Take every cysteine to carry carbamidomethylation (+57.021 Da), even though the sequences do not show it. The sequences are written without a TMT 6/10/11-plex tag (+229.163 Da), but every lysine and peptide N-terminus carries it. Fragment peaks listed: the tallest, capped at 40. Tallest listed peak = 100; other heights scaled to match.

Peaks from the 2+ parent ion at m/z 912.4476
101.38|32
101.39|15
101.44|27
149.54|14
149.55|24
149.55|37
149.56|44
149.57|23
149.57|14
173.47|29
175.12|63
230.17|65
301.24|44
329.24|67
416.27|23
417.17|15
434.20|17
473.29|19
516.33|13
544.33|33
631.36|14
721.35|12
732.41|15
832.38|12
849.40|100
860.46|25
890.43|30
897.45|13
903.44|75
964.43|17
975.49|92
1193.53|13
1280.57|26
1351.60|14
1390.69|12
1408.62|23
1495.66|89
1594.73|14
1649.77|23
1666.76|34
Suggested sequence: VSGASTQDQSTVSGDR
Confidence: confident
Modifications: only the fixed ones
Mass error: -2.9 ppm
Backbone bonds with an ion: 11 of 15
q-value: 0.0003
Protein match: FCP1 homology domain-containing protein (CTHT_0056880, G0SCE0)
Residues: 177-192
Species: Chaetomium thermophilum
Measured neutral mass: 1822.881 Da
Residues whose order the peaks leave open: S10-V12, S13-D15
Annotation: y(8) 849.40, b(8) 975.49, y(15) 1495.66, prec-H2O²⁺ 903.44, b(1) 329.24, tag ion 230.17, y(1) 175.12, a(1) 301.24, b(4) 544.33, y(12) 1280.57, b(7) 860.46, b(2) 416.27, y(14) 1408.62, b(15) 1649.77, b(3) 473.29, y(9) 964.43, y(4) 434.20, y(4)-NH3 417.17, b(6) 732.41, b(5) 631.36, y(13) 1351.60, y(11) 1193.53, a(4) 516.33, b(12) 1390.69, y(7) 721.35, y(8)-NH3 832.38

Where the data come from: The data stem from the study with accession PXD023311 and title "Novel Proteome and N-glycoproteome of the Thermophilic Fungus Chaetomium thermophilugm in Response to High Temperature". Organism(s): Thermochaetoides thermophila. Proteins were cut into peptides with trypsin. Note that the data were acquired on Q Exactive Plus with HCD fragmentation.